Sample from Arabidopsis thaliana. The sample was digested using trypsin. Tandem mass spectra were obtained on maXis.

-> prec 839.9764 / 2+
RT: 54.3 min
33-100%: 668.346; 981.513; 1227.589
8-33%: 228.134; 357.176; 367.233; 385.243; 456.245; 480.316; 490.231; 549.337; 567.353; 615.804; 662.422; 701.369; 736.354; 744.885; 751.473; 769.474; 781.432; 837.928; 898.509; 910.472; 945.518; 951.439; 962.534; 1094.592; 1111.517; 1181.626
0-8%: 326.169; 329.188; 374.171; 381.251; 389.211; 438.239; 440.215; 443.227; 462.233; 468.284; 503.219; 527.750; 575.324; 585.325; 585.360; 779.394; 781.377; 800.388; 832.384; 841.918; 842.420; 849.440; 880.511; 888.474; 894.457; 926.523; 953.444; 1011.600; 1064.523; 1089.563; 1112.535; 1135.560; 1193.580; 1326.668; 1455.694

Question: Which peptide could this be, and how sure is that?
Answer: AIVTLSLAELPQNPGR, probability 99%

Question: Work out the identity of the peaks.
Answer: 668.346 (y6) | 981.513 (y9) | 1181.626 (y11) | 910.472 (y8) | 781.432 (y7) | 385.243 (b4) | 480.316 (b5-H2O) | 1094.592 (y10) | 367.233 (b4-H2O) | 567.353 (b6-H2O) | 898.509 (b9) | 769.474 (b8) | 751.473 (b8-H2O) | 585.360 (b6) | 880.511 (b9-H2O) | 1011.600 (b10) | 329.188 (y3)

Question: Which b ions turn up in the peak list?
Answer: b4, b6, b8, b9 and b10.

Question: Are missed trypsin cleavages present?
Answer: None were missed.